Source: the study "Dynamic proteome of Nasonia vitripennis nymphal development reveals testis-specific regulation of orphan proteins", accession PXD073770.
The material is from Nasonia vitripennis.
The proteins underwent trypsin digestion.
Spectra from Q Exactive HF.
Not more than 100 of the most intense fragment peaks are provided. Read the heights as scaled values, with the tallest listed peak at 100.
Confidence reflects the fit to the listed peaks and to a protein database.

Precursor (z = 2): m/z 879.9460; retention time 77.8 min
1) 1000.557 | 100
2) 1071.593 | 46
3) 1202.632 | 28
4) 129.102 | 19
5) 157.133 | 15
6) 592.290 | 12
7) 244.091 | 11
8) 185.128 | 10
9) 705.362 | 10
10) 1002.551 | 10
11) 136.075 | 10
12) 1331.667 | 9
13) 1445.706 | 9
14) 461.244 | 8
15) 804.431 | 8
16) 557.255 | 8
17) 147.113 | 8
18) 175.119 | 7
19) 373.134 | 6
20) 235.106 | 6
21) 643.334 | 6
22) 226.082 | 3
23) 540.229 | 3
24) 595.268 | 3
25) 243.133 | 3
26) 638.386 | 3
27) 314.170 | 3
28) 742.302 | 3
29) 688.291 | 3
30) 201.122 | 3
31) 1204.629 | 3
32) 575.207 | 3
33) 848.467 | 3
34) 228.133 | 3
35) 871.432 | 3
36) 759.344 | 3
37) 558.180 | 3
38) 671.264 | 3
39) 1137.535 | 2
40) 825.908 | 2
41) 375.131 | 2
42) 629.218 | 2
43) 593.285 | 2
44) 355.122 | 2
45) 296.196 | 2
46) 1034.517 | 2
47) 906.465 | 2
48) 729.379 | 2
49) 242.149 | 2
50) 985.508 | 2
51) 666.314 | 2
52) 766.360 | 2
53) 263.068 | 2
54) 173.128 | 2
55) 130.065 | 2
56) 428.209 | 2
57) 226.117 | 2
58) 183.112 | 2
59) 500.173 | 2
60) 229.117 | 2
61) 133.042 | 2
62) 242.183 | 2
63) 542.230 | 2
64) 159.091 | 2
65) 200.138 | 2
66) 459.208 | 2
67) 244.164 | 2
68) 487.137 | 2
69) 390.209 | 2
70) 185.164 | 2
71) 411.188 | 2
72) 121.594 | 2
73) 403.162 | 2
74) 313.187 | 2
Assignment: ALENEMAPVVIMATNR - 0.99
Mods: none | Chemical formula: C74H127N21O24S2 | Theoretical neutral mass: 1757.8804 Da | Precursor mass error: -1.7 ppm | Intensity explained: 70% | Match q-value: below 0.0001 | Protein match: RuvB-like helicase (100122898, A0A7M7H228) | Position in protein: 319-334 | Organism: Nasonia vitripennis | Order not fixed by the main ion series: A1-L2, P8-V9, T14-N15
Ion assignments: 157.133 [a2], 175.119 [y1], 185.128 [b2], 226.082 [EN-18 internal], 243.133 [LE internal], 244.091 [EN internal], 296.196 [PVV internal], 314.170 [b3], 355.122 [ENE-18 internal], 373.134 [ENE internal], 375.131 [NEM internal], 390.209 [y3], 411.188 [b4-17], 428.209 [b4], 461.244 [y4], 540.229 [b5-17], 557.255 [b5], 592.290 [y5], 671.264 [b6-17], 688.291 [b6], 705.362 [y6], 742.302 [b7-17], 759.344 [b7], 804.431 [y7], 871.432 [p-17^2], 1000.557 [y9], 1071.593 [y10], 1202.632 [y11], 1331.667 [y12], 1445.706 [y13]